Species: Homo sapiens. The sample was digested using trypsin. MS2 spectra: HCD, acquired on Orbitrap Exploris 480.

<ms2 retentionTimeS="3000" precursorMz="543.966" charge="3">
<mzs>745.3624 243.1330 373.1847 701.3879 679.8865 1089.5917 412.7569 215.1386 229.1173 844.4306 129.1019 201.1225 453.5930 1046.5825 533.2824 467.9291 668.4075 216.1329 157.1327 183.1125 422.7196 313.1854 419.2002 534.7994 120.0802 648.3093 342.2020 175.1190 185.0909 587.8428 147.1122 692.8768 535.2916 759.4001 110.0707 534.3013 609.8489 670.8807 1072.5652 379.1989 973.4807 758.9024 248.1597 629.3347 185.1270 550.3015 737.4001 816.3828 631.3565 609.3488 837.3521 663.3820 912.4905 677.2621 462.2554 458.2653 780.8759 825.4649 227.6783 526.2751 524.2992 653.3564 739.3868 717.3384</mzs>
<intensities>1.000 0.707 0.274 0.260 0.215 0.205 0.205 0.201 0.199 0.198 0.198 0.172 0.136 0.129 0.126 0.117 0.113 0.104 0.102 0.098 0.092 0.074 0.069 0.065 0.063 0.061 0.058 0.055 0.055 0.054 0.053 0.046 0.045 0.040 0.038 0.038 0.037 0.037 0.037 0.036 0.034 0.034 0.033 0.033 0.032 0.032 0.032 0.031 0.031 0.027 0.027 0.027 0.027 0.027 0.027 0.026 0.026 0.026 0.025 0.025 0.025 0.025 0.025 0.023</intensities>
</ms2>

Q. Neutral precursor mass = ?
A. Subtract 1.00728 from the m/z and multiply the result by 3: 1628.876 Da.

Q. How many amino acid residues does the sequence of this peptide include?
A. 14 residues long.

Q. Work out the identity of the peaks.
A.
y1 147.1122
y2 248.1597
y3 379.1989
y4 550.3015
y5 663.3820
y9 1089.5917
y10 2+ 609.3488
y12 2+ 701.3879
y12 3+ 467.9291
y13 2+ 758.9024
b2 229.1173
y1-H2O 129.1019
y9-NH3 1072.5652
y12-NH3 2+ 692.8768
b8-NH3 2+ 419.2002
a2 201.1225
internal-PSK 313.1854
y10 2+ iso1 609.8489
y13 2+ iso1 759.4001

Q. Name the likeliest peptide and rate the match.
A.
1. IDPSKPESILK(carb)MTK [90%]